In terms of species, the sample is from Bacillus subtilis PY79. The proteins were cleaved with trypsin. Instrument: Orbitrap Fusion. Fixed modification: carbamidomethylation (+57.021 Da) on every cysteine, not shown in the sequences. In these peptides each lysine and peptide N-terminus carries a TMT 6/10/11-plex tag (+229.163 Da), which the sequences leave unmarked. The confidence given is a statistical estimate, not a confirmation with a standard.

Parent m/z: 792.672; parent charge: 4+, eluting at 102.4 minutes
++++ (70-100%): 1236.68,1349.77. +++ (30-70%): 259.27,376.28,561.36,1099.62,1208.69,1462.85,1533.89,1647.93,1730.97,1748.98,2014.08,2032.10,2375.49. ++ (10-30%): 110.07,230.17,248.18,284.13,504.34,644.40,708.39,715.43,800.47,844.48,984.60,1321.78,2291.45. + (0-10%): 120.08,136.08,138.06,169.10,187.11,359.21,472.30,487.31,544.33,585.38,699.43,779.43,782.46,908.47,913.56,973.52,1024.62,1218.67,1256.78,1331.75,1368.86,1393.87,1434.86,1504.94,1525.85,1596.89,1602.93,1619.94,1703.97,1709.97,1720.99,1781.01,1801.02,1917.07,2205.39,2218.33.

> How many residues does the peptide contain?
It contains 25 residues.

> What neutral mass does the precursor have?
Using (m/z − 1.00728) × 4, the mass is 3166.659 Da.

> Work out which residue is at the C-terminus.
Lysine [K].

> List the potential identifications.
ELLNTLADHLLANTPADVEEAM[+15.9949]GQK, probability 99%

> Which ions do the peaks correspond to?
110.07 -> immonium H | 169.10 -> PA internal | 230.17 -> cleaved tag | 284.13 -> PAD internal | 359.21 -> b1 | 376.28 -> y1 | 472.30 -> b2 | 487.31 -> y2-NH3 | 504.34 -> y2 | 544.33 -> y3-NH3 | 561.36 -> y3 | 585.38 -> b3 | 644.40 -> y4-CH4SO | 699.43 -> b4 | 708.39 -> y4 | 715.43 -> y5-CH4SO | 779.43 -> y5 | 782.46 -> b5-H2O | 800.47 -> b5 | 844.48 -> y6-CH4SO | 908.47 -> y6 | 913.56 -> b6 | 973.52 -> y7-CH4SO | 984.60 -> b7 | 1099.62 -> b8 | 1208.69 -> a9 | 1218.67 -> b9-H2O | 1236.68 -> b9 | 1321.78 -> a10 | 1331.75 -> b10-H2O | 1349.77 -> b10 | 1434.86 -> a11 | 1462.85 -> b11 | 1533.89 -> b12 | 1619.94 -> a13 | 1647.93 -> b13 | 1720.99 -> a14 | 1730.97 -> b14-H2O | 1748.98 -> b14 | 1917.07 -> b16 | 2014.08 -> b17-H2O | 2032.10 -> b17

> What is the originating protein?
Elongation factor Ts (tsf, P80700), residues 90 to 114.

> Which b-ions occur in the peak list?
b1, b2, b3, b4, b5, b6, b7, b8, b9, b10, b11, b12, b13, b14, b16 and b17.

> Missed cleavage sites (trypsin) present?
Zero missed sites.